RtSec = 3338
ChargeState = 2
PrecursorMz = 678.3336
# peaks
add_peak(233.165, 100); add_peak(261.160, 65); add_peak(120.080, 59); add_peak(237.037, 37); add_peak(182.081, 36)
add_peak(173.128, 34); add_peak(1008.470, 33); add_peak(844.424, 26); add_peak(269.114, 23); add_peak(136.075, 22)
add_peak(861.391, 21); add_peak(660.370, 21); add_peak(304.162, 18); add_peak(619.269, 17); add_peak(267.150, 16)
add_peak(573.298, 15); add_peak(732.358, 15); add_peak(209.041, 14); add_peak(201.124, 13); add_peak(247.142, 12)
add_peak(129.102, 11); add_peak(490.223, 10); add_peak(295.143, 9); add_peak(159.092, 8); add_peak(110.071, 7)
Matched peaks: y2+ = 304.162; y4+ = 490.223; y5+ = 619.269; y6+ = 732.358; y7+ = 861.391; y8+ = 1008.470; b2+ = 201.124; a2+ = 173.128; immonium F = 120.080
Top candidate: SIFFELEADER (fairly confident, 90%)
Modifications: none
Formula: C61H90N14O21
Backbone bonds with an ion: 7 of 10
Source protein: Angiotensinogen (AGT, P01019)
Residues: 418-428
Precursor neutral mass: 1354.653 Da

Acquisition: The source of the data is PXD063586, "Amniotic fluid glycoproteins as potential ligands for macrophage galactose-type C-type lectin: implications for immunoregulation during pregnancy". The material is from Homo sapiens. Proteins were subjected to digestion with trypsin. Recorded on Orbitrap Exploris 480.